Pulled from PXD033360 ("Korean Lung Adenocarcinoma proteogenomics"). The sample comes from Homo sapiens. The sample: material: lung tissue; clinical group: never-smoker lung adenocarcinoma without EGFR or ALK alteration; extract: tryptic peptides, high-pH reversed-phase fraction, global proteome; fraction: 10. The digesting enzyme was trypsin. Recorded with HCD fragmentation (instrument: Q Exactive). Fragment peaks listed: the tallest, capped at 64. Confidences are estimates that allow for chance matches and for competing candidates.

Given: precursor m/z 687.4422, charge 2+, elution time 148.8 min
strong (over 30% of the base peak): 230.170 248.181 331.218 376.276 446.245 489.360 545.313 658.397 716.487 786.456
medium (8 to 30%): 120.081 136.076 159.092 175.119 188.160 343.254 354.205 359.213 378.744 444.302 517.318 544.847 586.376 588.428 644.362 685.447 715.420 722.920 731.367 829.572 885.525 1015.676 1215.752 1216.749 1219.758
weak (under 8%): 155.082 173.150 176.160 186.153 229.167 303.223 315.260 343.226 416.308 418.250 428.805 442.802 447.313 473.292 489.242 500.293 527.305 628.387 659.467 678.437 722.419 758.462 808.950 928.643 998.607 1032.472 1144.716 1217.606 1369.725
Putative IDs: {"[TMT6plex]-ESVLGAVLK[TMT6plex]": "confident"}
Modified residues: a TMT 6/10/11-plex tag on the N-terminus and a TMT 6/10/11-plex tag on K9 | Elemental formula: C57[13C]8H114N12[15N]2O17 | Monoisotopic mass: 1372.8695 Da | Precursor error: +0.2 ppm | Cleavages seen: 8 of 8 | Source protein: Dedicator of cytokinesis protein 6 (DOCK6, Q96HP0) | Residues the ladder does not order: none
Matched peaks: 230.170 whole tag, 376.276 y1, 716.487 y5, 786.456 b6, 446.245 b2, 331.218 a1, 545.313 b3, 658.397 b4, 489.360 y2, 359.213 b1, 715.420 b5, 829.572 y6, 885.525 b7, 517.318 a3, 588.428 y3, 1015.676 y8, 418.250 a2, 659.467 y4, 758.462 a6, 998.607 b8, 928.643 y7, 527.305 b3-H2O, 678.437 parent-H2O²⁺